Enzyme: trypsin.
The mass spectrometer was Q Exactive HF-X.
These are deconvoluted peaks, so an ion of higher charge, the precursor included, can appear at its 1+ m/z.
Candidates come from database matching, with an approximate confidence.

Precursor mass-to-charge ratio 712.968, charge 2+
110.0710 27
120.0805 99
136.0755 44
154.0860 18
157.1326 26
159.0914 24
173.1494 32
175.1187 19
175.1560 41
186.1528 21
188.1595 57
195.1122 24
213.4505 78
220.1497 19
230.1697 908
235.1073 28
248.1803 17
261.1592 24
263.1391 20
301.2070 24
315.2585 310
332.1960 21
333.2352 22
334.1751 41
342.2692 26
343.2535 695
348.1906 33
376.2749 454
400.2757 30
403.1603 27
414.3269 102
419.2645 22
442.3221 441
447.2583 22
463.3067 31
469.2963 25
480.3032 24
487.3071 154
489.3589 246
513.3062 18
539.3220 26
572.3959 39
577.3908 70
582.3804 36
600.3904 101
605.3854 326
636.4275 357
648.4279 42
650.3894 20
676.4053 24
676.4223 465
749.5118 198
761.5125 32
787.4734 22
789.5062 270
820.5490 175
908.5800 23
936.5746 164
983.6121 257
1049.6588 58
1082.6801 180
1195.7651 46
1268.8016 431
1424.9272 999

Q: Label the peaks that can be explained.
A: 120.0805: immonium F | 136.0755: immonium Y | 230.1697: whole tag | 235.1073: internal YA | 261.1592: internal IF | 263.1391: internal VY | 315.2585: a1 | 332.1960: internal AIF | 334.1751: internal VYA | 343.2535: b1 | 348.1906: internal YAI | 376.2749: y1 | 414.3269: a2 | 442.3221: b2 | 447.2583: internal VYAI | 489.3589: y2 | 577.3908: a3 | 605.3854: b3 | 636.4275: y3 | 648.4279: a4 | 676.4223: b4 | 749.5118: y4 | 761.5125: a5 | 789.5062: b5 | 820.5490: y5 | 908.5800: a6 | 936.5746: b6 | 983.6121: y6 | 1049.6588: b7 | 1082.6801: y7 | 1424.9272: prec

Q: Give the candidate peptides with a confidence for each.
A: [TMT6plex]-LVYAIFLK[TMT6plex] (confident, 99%)

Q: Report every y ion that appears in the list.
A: y1, y2, y3, y4, y5, y6 and y7.

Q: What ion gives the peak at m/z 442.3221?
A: That peak, m/z 442.3221, is b2: the first 2 residues (LV), charge 1+.

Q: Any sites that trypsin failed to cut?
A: There are none.